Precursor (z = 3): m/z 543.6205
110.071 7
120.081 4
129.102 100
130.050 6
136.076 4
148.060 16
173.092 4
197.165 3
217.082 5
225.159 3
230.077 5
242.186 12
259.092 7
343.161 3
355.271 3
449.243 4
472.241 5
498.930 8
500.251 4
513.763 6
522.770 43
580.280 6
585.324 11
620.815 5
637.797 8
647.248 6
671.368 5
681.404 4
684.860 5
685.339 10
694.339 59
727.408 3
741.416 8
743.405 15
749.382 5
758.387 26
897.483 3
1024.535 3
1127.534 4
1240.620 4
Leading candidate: LKIDDIRKPGESEE, probability 99%
Formula: C69H117N19O26
Monoisotopic mass: 1627.8417 Da
Precursor error: -1.3 ppm
Share of listed intensity explained: 54%
Bonds covered: 7 of 13
From protein: T-complex protein 1 subunit epsilon (CCT5, P48643)
Protein's organism: Homo sapiens
Order taken from the database: I6-K8, P9-E13
Peak annotations: 694.339 is y12^2 | 522.770 is y9^2 | 758.387 is y13^2 | 148.060 is y1 | 242.186 is b2 | 585.324 is b5 | 685.339 is y12-H2O^2 | 637.797 is y11^2 | 259.092 is y2-H2O | 130.050 is y1-H2O | 647.248 is y6 | 513.763 is y9-H2O^2 | 580.280 is y10^2 | 749.382 is y13-H2O^2 | 472.241 is internal KIDD | 217.082 is internal ES | 355.271 is b3 | 225.159 is b2-NH3

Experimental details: Species in the dataset: Escherichia coli and Homo sapiens. Experimental condition: strain: A549; material: cells. The peptides went into the measurement without being digested by a protease. Acquired on Orbitrap Exploris 480 with HCD.